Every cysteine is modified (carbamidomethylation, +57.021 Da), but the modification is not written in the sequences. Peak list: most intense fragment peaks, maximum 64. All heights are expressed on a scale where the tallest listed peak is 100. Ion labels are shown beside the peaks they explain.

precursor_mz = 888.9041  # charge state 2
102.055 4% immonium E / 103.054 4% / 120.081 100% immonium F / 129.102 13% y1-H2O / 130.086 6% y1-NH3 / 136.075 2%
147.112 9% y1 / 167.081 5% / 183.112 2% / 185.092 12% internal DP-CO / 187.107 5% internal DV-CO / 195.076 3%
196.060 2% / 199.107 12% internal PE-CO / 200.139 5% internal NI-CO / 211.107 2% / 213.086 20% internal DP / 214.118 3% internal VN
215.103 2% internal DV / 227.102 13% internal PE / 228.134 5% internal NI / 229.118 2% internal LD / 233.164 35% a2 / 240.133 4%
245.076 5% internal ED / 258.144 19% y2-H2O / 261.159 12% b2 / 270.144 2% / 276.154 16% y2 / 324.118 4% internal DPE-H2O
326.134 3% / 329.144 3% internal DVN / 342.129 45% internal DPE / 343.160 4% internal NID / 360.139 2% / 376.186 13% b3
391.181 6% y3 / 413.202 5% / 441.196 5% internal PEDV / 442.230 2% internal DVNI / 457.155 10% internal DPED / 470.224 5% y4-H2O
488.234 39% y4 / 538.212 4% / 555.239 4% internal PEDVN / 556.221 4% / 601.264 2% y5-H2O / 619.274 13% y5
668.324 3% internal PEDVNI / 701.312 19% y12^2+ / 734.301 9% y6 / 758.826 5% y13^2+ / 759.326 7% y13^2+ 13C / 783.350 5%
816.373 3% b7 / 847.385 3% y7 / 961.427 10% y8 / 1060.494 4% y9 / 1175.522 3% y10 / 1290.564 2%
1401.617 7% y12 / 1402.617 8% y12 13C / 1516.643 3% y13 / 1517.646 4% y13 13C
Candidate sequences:
1. FLDPEDVNIDMPDEK (confidence 99%)
Chemical formula: C77H117N17O29S | Monoisotopic mass: 1775.7924 Da | Mass error: +0.7 ppm | Matched intensity: 91% | Backbone bonds with an ion: 12 of 14 | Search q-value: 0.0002 | Order not fixed by the main ion series: F1-L2, P4-E5

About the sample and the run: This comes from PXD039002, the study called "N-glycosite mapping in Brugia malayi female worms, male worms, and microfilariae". Species: Brugia malayi. The sample: material: microfilariae; time: microfilariae; treatment: PNGase F deglycosylation in 18O water; extract: total tryptic peptides (no enrichment). Protein cleavage by trypsin. Instrument: Q Exactive, HCD.